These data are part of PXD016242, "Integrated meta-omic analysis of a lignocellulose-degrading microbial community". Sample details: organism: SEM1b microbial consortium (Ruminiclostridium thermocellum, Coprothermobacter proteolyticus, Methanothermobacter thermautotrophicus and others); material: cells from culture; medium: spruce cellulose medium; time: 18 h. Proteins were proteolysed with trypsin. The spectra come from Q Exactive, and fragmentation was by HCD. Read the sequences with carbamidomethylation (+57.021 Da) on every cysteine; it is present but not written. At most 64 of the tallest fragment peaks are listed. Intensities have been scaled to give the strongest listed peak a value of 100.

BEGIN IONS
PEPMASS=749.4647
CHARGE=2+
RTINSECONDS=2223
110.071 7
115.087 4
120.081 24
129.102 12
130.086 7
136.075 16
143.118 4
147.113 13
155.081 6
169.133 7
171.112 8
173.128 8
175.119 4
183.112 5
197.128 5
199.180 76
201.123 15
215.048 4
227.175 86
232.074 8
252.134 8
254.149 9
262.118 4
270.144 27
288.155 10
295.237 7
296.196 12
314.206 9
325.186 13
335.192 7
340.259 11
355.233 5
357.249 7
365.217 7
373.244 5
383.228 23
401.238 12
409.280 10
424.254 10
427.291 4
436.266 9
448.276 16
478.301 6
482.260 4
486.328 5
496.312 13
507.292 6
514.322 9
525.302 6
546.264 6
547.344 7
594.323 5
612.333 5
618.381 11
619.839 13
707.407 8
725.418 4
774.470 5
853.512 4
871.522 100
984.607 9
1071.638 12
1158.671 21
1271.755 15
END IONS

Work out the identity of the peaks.
m/z 871.522: y9
m/z 227.175: b2
m/z 199.180: a2
m/z 270.144: internal LSS-H2O
m/z 1158.671: y12
m/z 448.276: y4
m/z 1271.755: y13
m/z 201.123: internal LS
m/z 325.186: internal PGVA
m/z 496.312: b5-H2O
m/z 147.113: y1
m/z 1071.638: y11
m/z 296.196: internal LLS-H2O
m/z 401.238: internal LLSS
m/z 129.102: y1-H2O
m/z 618.381: y6
m/z 340.259: b3
m/z 424.254: internal PGVAV
m/z 288.155: internal LSS
m/z 409.280: b4-H2O
m/z 254.149: internal PGV
m/z 314.206: internal LLS
m/z 514.322: b5
m/z 984.607: y10
m/z 436.266: y9 2+
m/z 171.112: internal VA
m/z 173.128: internal LS-CO
m/z 547.344: y5
m/z 130.086: y1-NH3
m/z 525.302: internal PGVAVT
m/z 155.081: internal PG
m/z 774.470: y8
m/z 486.328: a5
m/z 183.112: internal LS-H2O
m/z 143.118: internal VA-CO
m/z 853.512: y9-H2O
m/z 427.291: b4

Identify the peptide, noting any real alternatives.
#1 ILLSSLPGVAVTSIK - 99%

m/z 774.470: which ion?
The peak at m/z 774.470 comes from y8, that is, the last 8 residues (GVAVTSIK), charge 1+.

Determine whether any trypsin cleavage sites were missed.
No missed cleavages.

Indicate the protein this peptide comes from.
DNA-directed RNA polymerase subunit alpha (rpoA, A3DJK1, Acetivibrio thermocellus), residues 43 to 57.